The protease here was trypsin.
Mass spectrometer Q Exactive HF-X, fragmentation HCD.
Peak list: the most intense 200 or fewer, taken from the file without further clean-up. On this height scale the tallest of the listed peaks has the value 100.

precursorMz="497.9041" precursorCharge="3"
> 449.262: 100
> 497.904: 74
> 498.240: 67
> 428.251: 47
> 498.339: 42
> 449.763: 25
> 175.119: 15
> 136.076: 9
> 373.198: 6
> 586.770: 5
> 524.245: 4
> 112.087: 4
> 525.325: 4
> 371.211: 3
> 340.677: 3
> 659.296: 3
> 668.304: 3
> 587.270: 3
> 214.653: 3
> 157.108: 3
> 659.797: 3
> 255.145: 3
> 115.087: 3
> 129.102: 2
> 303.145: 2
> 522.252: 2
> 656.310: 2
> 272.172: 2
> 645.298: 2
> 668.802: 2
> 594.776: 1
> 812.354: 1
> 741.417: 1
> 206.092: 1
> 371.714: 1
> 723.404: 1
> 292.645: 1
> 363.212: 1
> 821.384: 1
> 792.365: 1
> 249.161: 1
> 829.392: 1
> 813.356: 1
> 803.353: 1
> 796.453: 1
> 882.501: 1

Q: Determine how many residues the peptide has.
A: It contains 11 residues.

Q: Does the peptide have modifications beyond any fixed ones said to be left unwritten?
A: Modifications to report: none.

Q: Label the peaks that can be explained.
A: y1 +R 175.119, y4 +GYE 524.245, y5 2+ +R 340.677, y8 2+ +YAE 522.252, y9 2+ +E 586.770, b6 812.354, b9 2+ +RGY 594.776, b10 2+ +E 659.296, y1-H2O 157.108, y6-NH3 792.365, y10-NH3 2+ 656.310, b2-NH3 303.145, precursor 3+ 497.904, Imm-R-NH3 112.087, Imm-Y 136.076, precursor 3+ isotope 498.240, y9 2+ isotope 587.270, b10 2+ isotope 659.797, b6 isotope 813.356

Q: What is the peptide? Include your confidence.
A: YREYAERGYER
Confidence: 99%
Alternatives: none in contention

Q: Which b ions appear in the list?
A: b6, b9 and b10.